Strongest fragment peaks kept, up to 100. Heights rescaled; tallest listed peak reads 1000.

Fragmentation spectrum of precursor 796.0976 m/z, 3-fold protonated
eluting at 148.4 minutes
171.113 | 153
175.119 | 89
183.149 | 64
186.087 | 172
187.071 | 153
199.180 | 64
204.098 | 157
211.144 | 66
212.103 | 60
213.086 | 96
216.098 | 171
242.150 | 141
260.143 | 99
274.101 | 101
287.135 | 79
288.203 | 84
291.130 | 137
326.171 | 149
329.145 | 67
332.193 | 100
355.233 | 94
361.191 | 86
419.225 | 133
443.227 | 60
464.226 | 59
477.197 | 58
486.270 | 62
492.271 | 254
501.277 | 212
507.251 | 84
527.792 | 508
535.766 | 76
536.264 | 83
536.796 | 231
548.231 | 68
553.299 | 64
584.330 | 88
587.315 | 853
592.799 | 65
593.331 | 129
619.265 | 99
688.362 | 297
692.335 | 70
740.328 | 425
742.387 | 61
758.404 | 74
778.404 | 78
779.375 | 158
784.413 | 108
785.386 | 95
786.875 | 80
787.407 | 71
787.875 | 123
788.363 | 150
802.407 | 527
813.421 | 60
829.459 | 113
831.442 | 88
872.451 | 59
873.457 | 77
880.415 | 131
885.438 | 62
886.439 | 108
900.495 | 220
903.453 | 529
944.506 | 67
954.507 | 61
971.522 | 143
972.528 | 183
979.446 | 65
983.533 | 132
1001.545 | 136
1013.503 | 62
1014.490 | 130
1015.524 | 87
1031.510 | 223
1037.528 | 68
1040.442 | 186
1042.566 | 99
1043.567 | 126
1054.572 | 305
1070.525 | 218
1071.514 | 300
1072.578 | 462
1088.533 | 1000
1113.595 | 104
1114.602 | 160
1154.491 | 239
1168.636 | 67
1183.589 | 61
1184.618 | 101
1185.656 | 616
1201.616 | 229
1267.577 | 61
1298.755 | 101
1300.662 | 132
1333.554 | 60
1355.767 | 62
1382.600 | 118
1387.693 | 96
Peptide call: AVAIMK[Carbamidomethyl]SAATALIGQTNTPASGGAK
Confidence: moderate
What each peak is: y_4 at 332.193 | y_5 at 419.225 | y_7 at 587.315 | y_8 at 688.362 | y_9 at 802.407 | y_10 at 903.453 | y_11 at 1031.510 | y_12 at 1088.533 | y_13 at 1201.616 | b_2 at 171.113 | b_3 at 242.150 | b_4 at 355.233 | b_5 at 486.270 | b_8 at 829.459 | b_9 at 900.495 | b_10 at 1001.545 | b_10²⁺ at 501.277 | b_11 at 1072.578 | b_11²⁺ at 536.796 | b_12 at 1185.656 | b_12²⁺ at 593.331 | b_13 at 1298.755 | b_14 at 1355.767 | y_10-H2O at 885.438 | y_10-H2O²⁺ at 443.227 | y_11-H2O at 1013.503 | y_11-NH3 at 1014.490 | y_11-H2O²⁺ at 507.251 | y_12-H2O at 1070.525 | y_12-NH3 at 1071.514 | y_12-H2O²⁺ at 535.766 | y_13-NH3²⁺ at 592.799 | b_10-H2O at 983.533 | b_10-H2O²⁺ at 492.271 | b_11-H2O at 1054.572 | b_11-H2O²⁺ at 527.792 | b_12-NH3 at 1168.636 | b_12-H2O²⁺ at 584.330 | GQ internal at 186.087 | TN internal at 216.098 | GQT internal at 287.135 | y_12-H2O²⁺+i at 536.264

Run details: Sample details: organism: Synechococcus; treatment: cyanophage infection. Enzyme used for proteolysis: trypsin. Spectra were recorded on Q Exactive using HCD fragmentation.